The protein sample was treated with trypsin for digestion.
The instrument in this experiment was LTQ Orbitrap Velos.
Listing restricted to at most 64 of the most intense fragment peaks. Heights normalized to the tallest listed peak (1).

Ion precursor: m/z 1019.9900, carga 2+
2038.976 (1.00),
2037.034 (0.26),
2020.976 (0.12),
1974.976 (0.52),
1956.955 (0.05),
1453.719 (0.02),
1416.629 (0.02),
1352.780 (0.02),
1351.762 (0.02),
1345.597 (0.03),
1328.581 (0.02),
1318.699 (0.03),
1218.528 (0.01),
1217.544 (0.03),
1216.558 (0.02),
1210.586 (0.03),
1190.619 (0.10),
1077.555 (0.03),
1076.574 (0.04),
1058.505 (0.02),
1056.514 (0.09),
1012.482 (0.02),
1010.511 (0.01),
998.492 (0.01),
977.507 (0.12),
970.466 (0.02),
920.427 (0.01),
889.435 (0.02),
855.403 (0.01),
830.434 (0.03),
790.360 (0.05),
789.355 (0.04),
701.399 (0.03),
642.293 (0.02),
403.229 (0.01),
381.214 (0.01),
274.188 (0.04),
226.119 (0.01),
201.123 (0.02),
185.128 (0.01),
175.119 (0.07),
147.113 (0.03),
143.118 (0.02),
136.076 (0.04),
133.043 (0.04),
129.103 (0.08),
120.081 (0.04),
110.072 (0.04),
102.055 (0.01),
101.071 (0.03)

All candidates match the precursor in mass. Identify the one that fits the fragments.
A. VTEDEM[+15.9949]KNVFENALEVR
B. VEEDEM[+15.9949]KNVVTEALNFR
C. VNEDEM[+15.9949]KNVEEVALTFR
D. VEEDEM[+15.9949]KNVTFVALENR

Answer: A, VTEDEM[+15.9949]KNVFENALEVR. Compare the matched b and y ions: 12 for A, 2 for B, 2 for C and 3 for D.

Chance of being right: 0.99
Assignments: 175.12 -> y(1) +R, 274.19 -> y(2) +V, 403.23 -> y(3) +E, 701.40 -> y(6) +NAL, 830.43 -> y(7) +E, 977.51 -> y(8) +F, 1076.57 -> y(9) +V, 1190.62 -> y(10) +N, 1318.70 -> y(11) +K, 855.40 -> y(14)^2 +DEM[+15.9949], 970.47 -> y(16)^2 +TE, 201.12 -> b(2) +VT, 2038.98 -> precursor, 102.06 -> imm. E, 120.08 -> imm. F